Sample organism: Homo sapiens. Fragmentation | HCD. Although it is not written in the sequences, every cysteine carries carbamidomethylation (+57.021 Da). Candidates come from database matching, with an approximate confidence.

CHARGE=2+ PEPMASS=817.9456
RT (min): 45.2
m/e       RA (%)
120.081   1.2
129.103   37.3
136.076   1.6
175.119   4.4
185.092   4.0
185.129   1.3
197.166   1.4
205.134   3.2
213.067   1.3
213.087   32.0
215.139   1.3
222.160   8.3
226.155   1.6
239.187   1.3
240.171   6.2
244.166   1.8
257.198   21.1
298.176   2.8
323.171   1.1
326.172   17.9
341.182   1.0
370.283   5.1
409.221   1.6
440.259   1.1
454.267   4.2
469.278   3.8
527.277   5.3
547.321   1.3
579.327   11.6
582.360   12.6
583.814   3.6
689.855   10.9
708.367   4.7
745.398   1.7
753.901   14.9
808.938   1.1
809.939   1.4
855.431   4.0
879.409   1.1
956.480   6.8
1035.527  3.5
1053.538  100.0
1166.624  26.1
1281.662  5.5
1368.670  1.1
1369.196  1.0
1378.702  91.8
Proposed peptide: KKPDIPTFEGLSFR (good, 90%)
Mods: none | Formula: C76H119N19O21 | Intensity explained: 84% | Source protein: Heparan sulfate glucosamine 3-O-sulfotransferase 2 (HS3ST2, Q9Y278) | Precursor neutral mass: 1633.877 Da
What each peak is: Imm-F = 120.081, y1 = 175.119, internal-PD-CO = 185.092, internal-PD = 213.087, internal-KP = 226.155, b2-H2O = 239.187, b2-NH3 = 240.171, b2 = 257.198, internal-PDI = 326.172, internal-KPD = 341.182, y3 = 409.221, internal-KPDI = 454.267, b4 = 469.278, y9++ = 527.277, y5 = 579.327, b5 = 582.360, y10++ = 583.814, y12++ = 689.855, y6 = 708.367, y13++ = 753.901, p-H2O++ = 808.938, y7 = 855.431, y8 = 956.480, y9-H2O = 1035.527, y9 = 1053.538, y10 = 1166.624, y11 = 1281.662, y12 = 1378.702